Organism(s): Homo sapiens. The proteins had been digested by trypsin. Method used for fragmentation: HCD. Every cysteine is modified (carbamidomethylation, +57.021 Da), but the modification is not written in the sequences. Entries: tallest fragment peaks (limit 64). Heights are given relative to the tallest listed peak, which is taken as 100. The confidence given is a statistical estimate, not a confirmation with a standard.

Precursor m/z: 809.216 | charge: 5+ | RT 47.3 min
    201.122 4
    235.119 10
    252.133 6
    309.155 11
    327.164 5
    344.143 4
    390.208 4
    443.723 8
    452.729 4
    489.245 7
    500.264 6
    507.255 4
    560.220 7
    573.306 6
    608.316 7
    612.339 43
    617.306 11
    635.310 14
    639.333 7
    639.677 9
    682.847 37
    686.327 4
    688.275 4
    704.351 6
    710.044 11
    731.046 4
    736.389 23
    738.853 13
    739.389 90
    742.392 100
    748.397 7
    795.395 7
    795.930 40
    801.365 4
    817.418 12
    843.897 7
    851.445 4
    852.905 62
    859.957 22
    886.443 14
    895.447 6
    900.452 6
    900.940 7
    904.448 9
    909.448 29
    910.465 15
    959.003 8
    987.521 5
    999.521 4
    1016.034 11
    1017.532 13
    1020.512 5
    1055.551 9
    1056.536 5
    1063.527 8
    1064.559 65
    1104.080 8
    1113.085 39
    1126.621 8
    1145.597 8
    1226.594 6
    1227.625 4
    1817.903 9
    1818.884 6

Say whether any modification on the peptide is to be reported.
No reportable modification.

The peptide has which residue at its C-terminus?
R (arginine).

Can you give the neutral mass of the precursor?
The expression (m/z − 1.00728) × 5 evaluates to 4041.044 Da.

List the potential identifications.
PHPSPTSLSLQSEDLDLPPGGPTQIISTRPSVEAFGGTR (secure)

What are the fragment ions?
201.122 → internal SL
235.119 → b2
252.133 → internal PPG
309.155 → b6++
327.164 → internal PTQ
344.143 → internal DLD
390.208 → y4
443.723 → b9-H2O++
452.729 → b9++
500.264 → b10-H2O++
507.255 → internal PPGGPT
573.306 → b11++
608.316 → y6
617.306 → b6
639.333 → y12++
639.677 → y18+++
682.847 → y13++
686.327 → b7-H2O
710.044 → y21+++
738.853 → b14++
739.389 → y14++
742.392 → y22+++
795.395 → b15++
795.930 → y15++
817.418 → b8
843.897 → b16-H2O++
851.445 → y16-NH3++
852.905 → b16++
859.957 → y16++
886.443 → b9-H2O
900.452 → b17-H2O++
900.940 → b17-NH3++
904.448 → b9
909.448 → b17++
959.003 → y18++
987.521 → y19++
999.521 → b10-H2O
1016.034 → y20++
1017.532 → b10
1020.512 → y10
1055.551 → y21-H2O++
1063.527 → b21++
1064.559 → y21++
1104.080 → y22-H2O++
1113.085 → y22++
1145.597 → b11
1226.594 → b24++
1817.903 → b17